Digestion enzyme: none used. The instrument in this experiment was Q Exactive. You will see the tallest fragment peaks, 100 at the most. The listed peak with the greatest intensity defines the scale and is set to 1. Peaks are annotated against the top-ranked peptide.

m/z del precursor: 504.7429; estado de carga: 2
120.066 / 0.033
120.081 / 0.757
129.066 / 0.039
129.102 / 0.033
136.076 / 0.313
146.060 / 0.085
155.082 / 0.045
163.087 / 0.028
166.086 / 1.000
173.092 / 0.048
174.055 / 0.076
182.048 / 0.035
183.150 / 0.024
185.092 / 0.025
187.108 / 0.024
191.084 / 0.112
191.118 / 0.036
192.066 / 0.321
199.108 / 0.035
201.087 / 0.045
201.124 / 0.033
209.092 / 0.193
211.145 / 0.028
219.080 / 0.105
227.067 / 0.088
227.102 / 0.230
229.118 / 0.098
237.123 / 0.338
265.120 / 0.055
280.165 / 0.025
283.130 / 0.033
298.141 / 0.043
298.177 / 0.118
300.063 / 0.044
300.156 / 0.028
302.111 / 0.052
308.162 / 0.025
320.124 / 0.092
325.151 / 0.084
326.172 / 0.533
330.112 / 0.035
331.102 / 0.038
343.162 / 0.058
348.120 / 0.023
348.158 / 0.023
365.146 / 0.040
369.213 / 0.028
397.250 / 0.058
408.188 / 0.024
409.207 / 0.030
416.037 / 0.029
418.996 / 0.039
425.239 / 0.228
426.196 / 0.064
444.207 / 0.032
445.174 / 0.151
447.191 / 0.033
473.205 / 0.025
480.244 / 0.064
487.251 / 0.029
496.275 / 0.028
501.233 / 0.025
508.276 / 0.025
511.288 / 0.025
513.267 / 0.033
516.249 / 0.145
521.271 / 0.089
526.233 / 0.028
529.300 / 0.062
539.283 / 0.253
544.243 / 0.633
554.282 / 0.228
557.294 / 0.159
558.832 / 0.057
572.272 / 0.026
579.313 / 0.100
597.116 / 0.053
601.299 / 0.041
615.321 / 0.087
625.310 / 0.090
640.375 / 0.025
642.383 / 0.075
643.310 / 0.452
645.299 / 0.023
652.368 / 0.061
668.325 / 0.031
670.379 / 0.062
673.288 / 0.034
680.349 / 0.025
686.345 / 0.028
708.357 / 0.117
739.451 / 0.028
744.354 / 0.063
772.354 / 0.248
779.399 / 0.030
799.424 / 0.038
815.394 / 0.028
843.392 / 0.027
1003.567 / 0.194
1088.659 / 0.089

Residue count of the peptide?
Its length is 9 residues.

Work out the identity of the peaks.
166.086 is y1, 237.123 is y2, 219.080 is b2, 445.174 is b4, 544.243 is b5, 643.310 is b6, 772.354 is b7, 843.392 is b8, 348.158 is y3-H2O, 155.082 is b2-CH4SO, 480.244 is b5-CH4SO, 526.233 is b5-H2O, 579.313 is b6-CH4SO, 708.357 is b7-CH4SO, 191.084 is a2, 516.249 is a5, 615.321 is a6, 815.394 is a8, 298.141 is APE internal, 300.156 is VEA internal, 308.162 is PEV-H2O internal, 326.172 is PEV internal, 425.239 is PEVV internal, 554.282 is PEVVE internal, 120.081 is imm. F

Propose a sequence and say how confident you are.
M[+15.9949]APEVVEAF
Match confidence: 0.99
Also possible: none in contention

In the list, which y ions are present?
y1 and y2.